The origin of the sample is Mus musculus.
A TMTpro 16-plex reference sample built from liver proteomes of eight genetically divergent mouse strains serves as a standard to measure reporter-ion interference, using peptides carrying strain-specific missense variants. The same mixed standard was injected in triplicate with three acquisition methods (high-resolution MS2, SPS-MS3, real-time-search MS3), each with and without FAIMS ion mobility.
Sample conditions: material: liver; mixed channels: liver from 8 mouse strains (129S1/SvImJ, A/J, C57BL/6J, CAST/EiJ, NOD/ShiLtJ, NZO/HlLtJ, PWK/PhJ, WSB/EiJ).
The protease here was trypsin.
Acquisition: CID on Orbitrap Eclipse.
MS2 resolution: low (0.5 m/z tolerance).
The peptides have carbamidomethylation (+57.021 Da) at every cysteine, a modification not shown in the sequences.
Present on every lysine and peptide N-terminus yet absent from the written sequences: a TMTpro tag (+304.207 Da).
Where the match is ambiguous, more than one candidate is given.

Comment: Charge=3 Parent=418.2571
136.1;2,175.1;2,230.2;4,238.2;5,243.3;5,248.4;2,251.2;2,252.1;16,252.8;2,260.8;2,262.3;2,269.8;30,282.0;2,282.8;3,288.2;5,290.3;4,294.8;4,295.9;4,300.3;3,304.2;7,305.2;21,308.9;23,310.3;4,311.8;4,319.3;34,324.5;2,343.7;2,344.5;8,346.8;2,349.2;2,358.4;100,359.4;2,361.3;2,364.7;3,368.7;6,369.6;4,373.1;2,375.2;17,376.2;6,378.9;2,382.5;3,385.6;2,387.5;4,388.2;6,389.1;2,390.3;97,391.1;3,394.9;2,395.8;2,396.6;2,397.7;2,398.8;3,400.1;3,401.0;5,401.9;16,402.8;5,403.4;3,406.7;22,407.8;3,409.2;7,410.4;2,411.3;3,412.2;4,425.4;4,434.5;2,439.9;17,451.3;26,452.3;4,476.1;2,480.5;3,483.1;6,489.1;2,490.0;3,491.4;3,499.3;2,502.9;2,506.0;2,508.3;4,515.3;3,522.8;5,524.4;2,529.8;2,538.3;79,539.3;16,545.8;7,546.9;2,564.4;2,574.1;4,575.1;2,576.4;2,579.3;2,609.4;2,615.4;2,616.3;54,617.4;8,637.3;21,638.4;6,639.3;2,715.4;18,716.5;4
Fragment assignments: 288.2 y2; 375.2 y3; 538.3 y4; 269.8 y4 2+; 637.3 y5; 319.3 y5 2+; 252.1 b2 2+; 616.3 b3; 308.9 b3 2+; 715.4 b4; 358.4 b4 2+; 439.9 b5 2+; 136.1 imm(Y); 376.2 y3 iso1; 539.3 y4 iso1; 617.4 b3 iso1; 638.4 y5 iso1; 716.5 b4 iso1
Proposed sequence: TPLVYSLR
Posterior probability: 99%
Modified residues: only the fixed ones
Intensity explained: 52%
Cleavages seen: 5 of 7
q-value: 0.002
Taxon: Mus musculus
Precursor neutral mass: 1251.749 Da
Order taken from the database: T1-P2, L7-R8